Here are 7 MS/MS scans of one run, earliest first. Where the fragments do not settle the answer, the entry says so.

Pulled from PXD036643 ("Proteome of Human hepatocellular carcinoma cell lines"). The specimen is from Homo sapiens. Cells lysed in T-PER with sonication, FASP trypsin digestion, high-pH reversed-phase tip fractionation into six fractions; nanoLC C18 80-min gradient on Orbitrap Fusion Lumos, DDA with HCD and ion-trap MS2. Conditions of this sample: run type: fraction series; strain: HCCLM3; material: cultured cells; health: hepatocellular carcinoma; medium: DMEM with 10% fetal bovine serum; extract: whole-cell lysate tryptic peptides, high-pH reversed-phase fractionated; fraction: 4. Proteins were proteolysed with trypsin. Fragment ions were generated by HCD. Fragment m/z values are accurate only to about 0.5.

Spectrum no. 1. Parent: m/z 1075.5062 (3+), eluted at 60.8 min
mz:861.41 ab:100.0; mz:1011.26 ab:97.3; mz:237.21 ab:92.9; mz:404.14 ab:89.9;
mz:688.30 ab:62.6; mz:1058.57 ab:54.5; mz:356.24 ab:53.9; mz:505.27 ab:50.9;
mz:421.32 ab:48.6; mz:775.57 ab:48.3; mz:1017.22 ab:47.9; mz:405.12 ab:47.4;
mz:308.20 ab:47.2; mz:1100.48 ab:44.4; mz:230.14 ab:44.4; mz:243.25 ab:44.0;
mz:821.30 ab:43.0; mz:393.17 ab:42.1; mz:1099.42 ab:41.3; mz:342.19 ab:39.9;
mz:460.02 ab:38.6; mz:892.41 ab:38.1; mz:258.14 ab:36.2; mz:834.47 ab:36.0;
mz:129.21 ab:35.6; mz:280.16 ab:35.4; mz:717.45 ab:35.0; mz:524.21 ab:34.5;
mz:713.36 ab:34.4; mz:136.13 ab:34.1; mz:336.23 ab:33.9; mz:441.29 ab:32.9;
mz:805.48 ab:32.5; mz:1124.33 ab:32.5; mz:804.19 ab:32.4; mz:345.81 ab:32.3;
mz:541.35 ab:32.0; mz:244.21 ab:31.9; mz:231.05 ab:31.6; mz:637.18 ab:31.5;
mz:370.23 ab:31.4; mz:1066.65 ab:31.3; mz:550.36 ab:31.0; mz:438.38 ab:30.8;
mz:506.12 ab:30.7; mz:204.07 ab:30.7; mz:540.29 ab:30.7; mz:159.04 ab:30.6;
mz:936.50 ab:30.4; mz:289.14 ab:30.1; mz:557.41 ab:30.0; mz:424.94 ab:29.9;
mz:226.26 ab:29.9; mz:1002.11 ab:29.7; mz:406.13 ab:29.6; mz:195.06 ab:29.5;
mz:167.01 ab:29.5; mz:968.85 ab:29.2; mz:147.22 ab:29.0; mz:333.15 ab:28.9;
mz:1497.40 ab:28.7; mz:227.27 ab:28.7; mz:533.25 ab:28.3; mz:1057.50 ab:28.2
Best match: KGC[+57.0215]QVEFSYPPLIPGDGHDSHTLPEEWK at M+1
Confidence in the match: low, 45%
Neutral mass: 3223.497 Da (M+1 peak)
Peaks accounted for: {"Y immonium": 136.13, "y(1)": 147.22, "W immonium": 159.04, "y(2)++": 167.01, "y(2)": 333.15, "b(9)++": 550.36, "y(5)": 688.30, "y(14)++": 804.19, "b(8)": 936.50, "b(9)": 1099.42}

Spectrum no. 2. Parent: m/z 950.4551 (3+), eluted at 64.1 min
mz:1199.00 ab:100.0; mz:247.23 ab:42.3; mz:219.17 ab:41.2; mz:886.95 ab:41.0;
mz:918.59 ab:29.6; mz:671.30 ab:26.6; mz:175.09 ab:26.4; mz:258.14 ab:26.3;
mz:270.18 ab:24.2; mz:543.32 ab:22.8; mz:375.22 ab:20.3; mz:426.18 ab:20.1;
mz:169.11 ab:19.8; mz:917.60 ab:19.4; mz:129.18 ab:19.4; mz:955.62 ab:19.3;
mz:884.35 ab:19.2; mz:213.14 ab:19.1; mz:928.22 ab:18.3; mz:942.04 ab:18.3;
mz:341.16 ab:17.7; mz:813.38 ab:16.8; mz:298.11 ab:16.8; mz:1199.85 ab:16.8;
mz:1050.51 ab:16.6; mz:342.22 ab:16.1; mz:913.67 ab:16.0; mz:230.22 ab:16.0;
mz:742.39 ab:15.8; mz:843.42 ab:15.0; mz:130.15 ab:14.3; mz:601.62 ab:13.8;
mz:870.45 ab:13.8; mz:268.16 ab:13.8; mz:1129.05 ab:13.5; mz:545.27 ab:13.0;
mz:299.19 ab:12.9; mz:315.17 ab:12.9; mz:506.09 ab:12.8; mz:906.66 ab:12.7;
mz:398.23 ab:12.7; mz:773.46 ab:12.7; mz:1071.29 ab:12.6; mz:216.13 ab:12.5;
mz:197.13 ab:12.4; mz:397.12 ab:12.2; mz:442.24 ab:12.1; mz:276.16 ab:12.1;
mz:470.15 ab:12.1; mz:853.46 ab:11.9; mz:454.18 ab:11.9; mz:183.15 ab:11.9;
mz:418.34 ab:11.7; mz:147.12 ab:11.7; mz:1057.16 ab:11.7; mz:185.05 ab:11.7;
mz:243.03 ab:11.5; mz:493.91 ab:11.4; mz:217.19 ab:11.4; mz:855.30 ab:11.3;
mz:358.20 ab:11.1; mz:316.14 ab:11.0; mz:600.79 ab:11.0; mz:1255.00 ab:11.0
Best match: AGPDLPSLPSHALEDEGWAAAAPSPGSAR and a sodium ion in place of a proton (+21.982 Da), position not fixed by the fragments
Confidence in the match: low, 40%
Neutral mass: 2848.343 Da
Peaks accounted for: {"b(2)": 129.18, "y(1)": 175.09, "y(3)-H2O": 315.17, "b(4)": 341.16, "b(5)": 454.18, "y(7)": 671.30, "y(8)": 742.39, "y(9)": 813.38, "b(17)++": 855.30, "y(10)": 884.35, "y(11)": 955.62, "y(24)++": 1199.00, "y(25)++": 1255.00}

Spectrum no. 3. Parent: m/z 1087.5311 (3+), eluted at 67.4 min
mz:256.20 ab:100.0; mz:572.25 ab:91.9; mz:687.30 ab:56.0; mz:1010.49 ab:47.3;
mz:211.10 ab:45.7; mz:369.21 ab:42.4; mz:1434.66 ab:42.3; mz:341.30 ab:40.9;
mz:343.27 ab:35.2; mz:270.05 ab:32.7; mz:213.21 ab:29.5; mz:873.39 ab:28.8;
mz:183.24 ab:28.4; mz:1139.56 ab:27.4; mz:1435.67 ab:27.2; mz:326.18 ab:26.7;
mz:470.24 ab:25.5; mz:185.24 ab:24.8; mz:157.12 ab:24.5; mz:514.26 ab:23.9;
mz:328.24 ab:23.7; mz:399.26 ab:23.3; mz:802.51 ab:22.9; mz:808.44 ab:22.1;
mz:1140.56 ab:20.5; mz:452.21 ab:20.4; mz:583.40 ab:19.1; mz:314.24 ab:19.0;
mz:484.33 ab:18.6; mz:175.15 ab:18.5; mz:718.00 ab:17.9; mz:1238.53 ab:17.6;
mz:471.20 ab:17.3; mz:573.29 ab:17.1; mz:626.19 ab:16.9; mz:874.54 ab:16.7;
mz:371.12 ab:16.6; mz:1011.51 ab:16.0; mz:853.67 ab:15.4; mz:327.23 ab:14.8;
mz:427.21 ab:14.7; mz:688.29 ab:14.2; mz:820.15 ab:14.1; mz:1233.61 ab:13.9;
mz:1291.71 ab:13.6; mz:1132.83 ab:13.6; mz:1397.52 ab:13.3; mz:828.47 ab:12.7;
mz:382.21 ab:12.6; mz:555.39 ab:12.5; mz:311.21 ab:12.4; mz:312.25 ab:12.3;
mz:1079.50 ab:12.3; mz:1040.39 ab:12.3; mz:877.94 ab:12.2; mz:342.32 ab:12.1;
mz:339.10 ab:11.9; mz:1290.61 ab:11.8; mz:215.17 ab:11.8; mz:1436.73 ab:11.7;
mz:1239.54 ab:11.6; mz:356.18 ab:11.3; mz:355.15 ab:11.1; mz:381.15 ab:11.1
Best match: VGVIVDVLSDTASNHN[+0.9840]GFPVVEHADDTQPAR
Confidence in the match: fairly high, 85%
Close rivals: VGVIVDVLSDTASN[+0.9840]HNGFPVVEHADDTQPAR (very low, 15%)
Elemental formula: C140H218N40O50
Monoisotopic mass: 3259.5745 Da
Bond coverage: 18 of 30
Neutral mass: 3259.571 Da
Residues whose order the peaks leave open: V1-G2, V7-L8, S9-D10, T11-N16, G17-F18, P19-V20, T27-Q28, P29-A30
Peaks accounted for, assuming the first: {"b(2)": 157.12, "y(1)": 175.15, "b(3)": 256.20, "y(3)-NH3": 326.18, "a(4)": 341.30, "y(3)": 343.27, "b(4)": 369.21, "a(6) or y(5)-NH3": 555.39, "y(5)": 572.25, "y(5) isotope": 573.29, "b(6)": 583.40, "y(6)": 687.30, "y(6) isotope": 688.29, "y(13)++": 718.00, "y(7)": 802.51, "y(15)++": 820.15, "y(8)": 873.39, "y(8) isotope": 874.54, "y(9)": 1010.49, "y(9) isotope": 1011.51, "y(21)++": 1132.83, "y(10)": 1139.56, "y(10) isotope": 1140.56, "y(23)++": 1233.61, "y(11)": 1238.53, "y(11) isotope": 1239.54, "y(26)++": 1397.52, "y(13)": 1434.66, "y(13) isotope": 1435.67}

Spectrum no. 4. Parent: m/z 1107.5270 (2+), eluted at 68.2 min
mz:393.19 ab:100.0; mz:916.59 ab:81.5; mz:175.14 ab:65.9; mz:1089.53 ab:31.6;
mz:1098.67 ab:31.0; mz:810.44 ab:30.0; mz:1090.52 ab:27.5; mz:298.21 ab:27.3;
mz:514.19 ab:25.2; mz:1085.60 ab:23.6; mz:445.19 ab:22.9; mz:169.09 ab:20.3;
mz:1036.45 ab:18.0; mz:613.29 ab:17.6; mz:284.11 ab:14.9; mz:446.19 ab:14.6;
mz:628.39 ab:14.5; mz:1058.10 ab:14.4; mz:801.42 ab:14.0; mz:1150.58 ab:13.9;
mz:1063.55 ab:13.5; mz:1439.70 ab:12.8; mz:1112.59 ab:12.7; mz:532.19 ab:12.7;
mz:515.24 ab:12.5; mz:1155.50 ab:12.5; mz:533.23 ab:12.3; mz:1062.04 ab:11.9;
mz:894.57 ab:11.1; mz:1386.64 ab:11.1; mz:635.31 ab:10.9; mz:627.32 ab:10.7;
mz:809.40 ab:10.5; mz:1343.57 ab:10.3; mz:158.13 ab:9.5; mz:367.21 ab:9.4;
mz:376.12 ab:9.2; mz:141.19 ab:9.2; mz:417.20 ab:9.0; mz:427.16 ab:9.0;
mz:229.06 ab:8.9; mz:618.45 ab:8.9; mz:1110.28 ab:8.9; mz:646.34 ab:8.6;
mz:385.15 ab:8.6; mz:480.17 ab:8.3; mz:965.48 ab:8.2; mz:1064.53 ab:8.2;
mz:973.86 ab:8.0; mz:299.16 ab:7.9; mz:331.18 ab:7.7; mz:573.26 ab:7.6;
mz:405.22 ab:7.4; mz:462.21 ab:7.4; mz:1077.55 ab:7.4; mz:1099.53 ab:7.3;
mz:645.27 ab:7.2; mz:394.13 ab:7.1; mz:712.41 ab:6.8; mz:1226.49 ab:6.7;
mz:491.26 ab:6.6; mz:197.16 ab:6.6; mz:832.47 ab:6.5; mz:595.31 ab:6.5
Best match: no confident match
Neutral mass: 2213.039 Da

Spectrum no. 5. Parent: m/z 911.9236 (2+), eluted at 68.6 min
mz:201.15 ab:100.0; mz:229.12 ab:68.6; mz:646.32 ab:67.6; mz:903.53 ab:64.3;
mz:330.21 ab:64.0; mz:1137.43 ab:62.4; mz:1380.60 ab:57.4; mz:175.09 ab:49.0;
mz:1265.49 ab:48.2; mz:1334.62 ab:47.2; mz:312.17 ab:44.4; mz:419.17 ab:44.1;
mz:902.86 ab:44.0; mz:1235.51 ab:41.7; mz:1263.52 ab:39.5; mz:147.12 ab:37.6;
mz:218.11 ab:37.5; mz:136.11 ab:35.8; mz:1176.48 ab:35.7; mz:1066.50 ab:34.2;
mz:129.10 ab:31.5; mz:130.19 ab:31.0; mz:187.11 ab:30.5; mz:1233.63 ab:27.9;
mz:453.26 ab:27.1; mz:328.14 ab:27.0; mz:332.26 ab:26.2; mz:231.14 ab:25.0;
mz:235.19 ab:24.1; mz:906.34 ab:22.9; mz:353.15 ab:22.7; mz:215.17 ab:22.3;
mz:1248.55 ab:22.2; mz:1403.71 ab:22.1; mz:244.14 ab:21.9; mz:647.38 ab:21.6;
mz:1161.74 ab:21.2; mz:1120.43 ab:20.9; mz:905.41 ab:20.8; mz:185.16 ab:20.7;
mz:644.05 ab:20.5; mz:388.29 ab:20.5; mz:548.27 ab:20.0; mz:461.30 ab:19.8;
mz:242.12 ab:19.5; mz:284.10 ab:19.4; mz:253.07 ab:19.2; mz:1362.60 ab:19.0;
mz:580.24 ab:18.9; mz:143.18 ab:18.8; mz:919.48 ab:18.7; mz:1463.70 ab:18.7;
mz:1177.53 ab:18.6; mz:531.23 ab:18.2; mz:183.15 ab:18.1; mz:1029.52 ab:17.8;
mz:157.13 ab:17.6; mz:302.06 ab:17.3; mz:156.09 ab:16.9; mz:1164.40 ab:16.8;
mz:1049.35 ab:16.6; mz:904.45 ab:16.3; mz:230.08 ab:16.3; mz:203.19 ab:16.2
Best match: no peptide assigned
Neutral mass: 1821.833 Da

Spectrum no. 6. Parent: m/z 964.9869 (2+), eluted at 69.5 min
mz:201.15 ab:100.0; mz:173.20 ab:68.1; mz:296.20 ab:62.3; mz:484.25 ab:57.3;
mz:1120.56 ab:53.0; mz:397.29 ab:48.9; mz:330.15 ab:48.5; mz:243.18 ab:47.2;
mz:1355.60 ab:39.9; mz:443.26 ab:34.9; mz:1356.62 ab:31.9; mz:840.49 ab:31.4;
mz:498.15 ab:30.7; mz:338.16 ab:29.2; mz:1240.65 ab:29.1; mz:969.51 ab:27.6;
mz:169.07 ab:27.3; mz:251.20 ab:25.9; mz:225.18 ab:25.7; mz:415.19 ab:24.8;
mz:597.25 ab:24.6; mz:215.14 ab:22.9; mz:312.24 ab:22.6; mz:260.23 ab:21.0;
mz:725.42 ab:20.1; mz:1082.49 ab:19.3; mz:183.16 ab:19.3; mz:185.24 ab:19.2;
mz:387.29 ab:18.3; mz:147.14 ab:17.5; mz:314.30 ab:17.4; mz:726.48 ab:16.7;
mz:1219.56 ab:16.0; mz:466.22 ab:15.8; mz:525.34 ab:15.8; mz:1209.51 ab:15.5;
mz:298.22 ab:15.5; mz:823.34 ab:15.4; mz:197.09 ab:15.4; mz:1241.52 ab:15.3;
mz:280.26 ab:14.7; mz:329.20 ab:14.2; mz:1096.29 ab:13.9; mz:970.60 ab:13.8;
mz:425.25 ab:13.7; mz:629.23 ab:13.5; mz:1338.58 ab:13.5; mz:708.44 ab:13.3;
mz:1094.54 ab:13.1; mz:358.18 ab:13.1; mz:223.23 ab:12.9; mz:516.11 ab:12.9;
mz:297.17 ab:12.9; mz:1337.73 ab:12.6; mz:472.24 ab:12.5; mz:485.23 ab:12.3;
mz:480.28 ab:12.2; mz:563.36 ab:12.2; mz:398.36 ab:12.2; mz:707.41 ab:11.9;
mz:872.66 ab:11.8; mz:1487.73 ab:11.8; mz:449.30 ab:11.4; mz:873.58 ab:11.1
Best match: ISIEMN[+0.9840]GTLEDQLSHLK
Confidence in the match: fairly high, 95%
Elemental formula: C82H137N21O30S
Monoisotopic mass: 1927.9561 Da
Bond coverage: 14 of 16
Neutral mass: 1927.959 Da
Residues whose order the peaks leave open: I1-S2, G7-T8
Peaks accounted for: {"y(1)": 147.14, "a(2)": 173.20, "b(2)-H2O": 183.16, "b(2)": 201.15, "y(2)-NH3": 243.18, "y(2)": 260.23, "b(3)-H2O": 296.20, "b(3)": 314.30, "y(3)": 397.29, "y(3) isotope": 398.36, "a(4)": 415.19, "b(4)-H2O": 425.25, "b(4)": 443.26, "y(4)-H2O": 466.22, "y(4)": 484.25, "y(4) isotope": 485.23, "y(5)": 597.25, "y(6)-H2O": 707.41, "y(6)-NH3": 708.44, "y(6)": 725.42, "y(7)-NH3": 823.34, "y(7)": 840.49, "y(8)": 969.51, "y(8) isotope": 970.60, "y(9)": 1082.49, "y(11)": 1240.65, "y(11) isotope": 1241.52, "y(12)": 1355.60, "y(12) isotope": 1356.62}

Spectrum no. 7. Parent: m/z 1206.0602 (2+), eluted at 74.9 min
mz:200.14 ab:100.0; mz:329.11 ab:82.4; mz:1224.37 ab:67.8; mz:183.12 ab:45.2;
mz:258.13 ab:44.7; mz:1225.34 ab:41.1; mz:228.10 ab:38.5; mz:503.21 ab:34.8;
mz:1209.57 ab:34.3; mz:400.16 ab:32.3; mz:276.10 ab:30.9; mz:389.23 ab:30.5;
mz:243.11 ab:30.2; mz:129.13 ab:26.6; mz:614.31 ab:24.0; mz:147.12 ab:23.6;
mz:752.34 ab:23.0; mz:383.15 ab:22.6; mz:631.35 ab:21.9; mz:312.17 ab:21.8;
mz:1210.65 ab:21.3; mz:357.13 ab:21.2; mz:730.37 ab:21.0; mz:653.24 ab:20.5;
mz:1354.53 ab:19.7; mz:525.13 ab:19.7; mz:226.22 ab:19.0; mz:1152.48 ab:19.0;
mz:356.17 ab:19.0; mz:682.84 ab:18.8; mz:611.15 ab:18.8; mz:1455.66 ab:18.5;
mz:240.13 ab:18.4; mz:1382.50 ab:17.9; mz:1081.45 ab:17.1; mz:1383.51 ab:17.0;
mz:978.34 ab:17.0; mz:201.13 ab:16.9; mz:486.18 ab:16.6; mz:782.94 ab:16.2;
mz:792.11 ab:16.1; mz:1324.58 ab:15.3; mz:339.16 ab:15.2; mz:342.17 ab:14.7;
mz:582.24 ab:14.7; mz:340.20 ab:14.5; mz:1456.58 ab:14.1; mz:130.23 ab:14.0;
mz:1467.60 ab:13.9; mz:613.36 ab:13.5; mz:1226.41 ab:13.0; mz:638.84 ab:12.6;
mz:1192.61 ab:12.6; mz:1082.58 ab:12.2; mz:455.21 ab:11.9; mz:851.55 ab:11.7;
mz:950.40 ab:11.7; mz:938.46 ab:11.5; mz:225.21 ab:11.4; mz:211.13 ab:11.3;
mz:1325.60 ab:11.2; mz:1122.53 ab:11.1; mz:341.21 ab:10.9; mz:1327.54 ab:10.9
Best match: AQEAC[+57.0215]GPLEMDSALSVVQNLEK, carrying a sodium ion in place of a proton (+21.982 Da) at an undetermined site
Confidence in the match: fairly high, 90%
Neutral mass: 2410.106 Da
Peaks accounted for: {"y(1)-H2O": 129.13, "y(1)": 147.12, "b(2)-NH3": 183.12, "b(2)": 200.14, "y(2)-H2O": 258.13, "y(2)": 276.10, "b(3)-NH3": 312.17, "b(3)": 329.11, "b(4)-NH3": 383.15, "y(3)": 389.23, "b(4)": 400.16, "y(4)-NH3": 486.18, "y(4)": 503.21, "y(5)-H2O": 613.36, "y(5)-NH3": 614.31, "y(5)": 631.35, "y(6)": 730.37, "b(9)-H2O": 938.46, "b(11)": 1224.37, "b(11) isotope": 1225.34, "y(12)": 1324.58, "y(12) isotope": 1325.60, "a(13)": 1354.53, "b(13)": 1382.50, "b(13) isotope": 1383.51, "y(13)": 1455.66, "y(13) isotope": 1456.58, "a(14)": 1467.60}